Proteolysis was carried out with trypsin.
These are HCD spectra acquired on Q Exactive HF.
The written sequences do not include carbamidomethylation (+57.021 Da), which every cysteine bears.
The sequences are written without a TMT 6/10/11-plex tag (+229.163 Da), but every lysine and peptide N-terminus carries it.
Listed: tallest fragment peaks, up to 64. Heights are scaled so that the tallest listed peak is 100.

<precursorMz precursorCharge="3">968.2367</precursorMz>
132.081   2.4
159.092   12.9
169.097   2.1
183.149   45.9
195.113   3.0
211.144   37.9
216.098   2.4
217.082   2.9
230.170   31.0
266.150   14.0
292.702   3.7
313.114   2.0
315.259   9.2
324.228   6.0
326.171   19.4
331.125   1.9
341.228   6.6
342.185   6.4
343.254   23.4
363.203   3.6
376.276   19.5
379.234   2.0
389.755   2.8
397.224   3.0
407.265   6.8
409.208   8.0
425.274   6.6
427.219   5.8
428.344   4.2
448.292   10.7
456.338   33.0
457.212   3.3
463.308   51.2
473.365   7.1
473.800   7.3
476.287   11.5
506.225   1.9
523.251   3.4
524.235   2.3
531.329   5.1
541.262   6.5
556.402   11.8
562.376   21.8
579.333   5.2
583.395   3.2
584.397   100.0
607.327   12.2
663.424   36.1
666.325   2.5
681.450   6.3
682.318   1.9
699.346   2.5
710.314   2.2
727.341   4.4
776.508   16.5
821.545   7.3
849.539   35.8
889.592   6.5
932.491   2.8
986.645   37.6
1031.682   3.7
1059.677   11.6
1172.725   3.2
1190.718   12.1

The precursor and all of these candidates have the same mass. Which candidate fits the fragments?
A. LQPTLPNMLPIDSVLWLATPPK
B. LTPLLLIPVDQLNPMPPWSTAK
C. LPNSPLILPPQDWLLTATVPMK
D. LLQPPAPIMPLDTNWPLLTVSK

The answer is D. Matched ions (b and y): 2 for A, 2 for B, 2 for C and 15 for D.

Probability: 0.99
Interpreted peaks: 376.276 [y1], 463.308 [y2], 562.376 [y3], 663.424 [y4], 776.508 [y5], 889.592 [y6], 986.645 [y7], 1172.725 [y8], 343.254 [b1], 456.338 [b2], 584.397 [b3], 681.450 [b4], 849.539 [b6], 1059.677 [b8], 1190.718 [b9], 315.259 [a1], 428.344 [a2], 556.402 [a3], 821.545 [a6], 1031.682 [a8], 169.097 [int PA], 183.149 [int PI-CO], 195.113 [int PP], 211.144 [int PI], 216.098 [int TN], 217.082 [int DT], 266.150 [int PPA], 313.114 [int DTN-H2O], 324.228 [int PLL], 326.171 [int PLD], 331.125 [int DTN], 342.185 [int PIM], 363.203 [int PPAP], 379.234 [int PAPI], 397.224 [int WPL], 425.274 [int PLLT], 427.219 [int PLDT], 457.212 [int MPLD], 476.287 [int PPAPI], 541.262 [int PLDTN], 607.327 [int PPAPIM], 727.341 [int PLDTNW], 159.092 [immonium W], 230.170 [intact tag]